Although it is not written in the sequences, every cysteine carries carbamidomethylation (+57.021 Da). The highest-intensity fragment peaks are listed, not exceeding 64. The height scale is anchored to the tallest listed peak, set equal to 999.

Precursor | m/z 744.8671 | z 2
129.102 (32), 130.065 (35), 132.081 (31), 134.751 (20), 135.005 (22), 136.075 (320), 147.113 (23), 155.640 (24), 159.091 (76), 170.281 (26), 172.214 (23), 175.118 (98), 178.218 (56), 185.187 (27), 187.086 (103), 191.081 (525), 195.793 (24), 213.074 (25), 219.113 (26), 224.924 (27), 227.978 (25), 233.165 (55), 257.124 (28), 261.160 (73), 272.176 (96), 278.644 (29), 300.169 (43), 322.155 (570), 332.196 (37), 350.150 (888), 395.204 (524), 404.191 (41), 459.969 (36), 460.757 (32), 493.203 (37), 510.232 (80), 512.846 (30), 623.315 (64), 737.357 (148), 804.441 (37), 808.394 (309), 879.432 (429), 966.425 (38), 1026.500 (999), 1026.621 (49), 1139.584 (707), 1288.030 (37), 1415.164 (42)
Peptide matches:
  YWIFAANIDGYR (prob. 0.99)
PTMs: none | Formula: C72H97N17O18 | Calculated monoisotopic mass: 1487.7197 Da | Precursor error: -0.1 ppm | Bonds covered: 9 of 11 | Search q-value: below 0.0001 | Protein match: Candidate alpha glycosidase Glycoside hydrolase family 13 (Fjoh_1208, A5FKN4) | Protein positions: 192-203 | Organism: Flavobacterium johnsoniae | Order not shown by the fragments: Y1-W2, G10-Y11
Explained peaks: 175.118 = y1, 395.204 = y3, 510.232 = y4, 623.315 = y5, 737.357 = y6, 808.394 = y7, 879.432 = y8, 1026.500 = y9, 1139.584 = y10, 350.150 = b2, 493.203 = y4-NH3, 322.155 = a2, 219.113 = internal FA, 233.165 = internal IF-CO, 257.124 = internal AAN, 261.160 = internal IF, 272.176 = internal WI-CO, 300.169 = internal WI, 332.196 = internal IFA, 404.191 = internal FAAN, 136.075 = Imm-Y, 159.091 = Imm-W

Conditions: This one is from Flavobacterium johnsoniae UW101. Sample details: strain: UW101; extract: SDS-PAGE gel bands, trypsin digest. The digest was prepared with trypsin. MS/MS acquired on Orbitrap Fusion Lumos.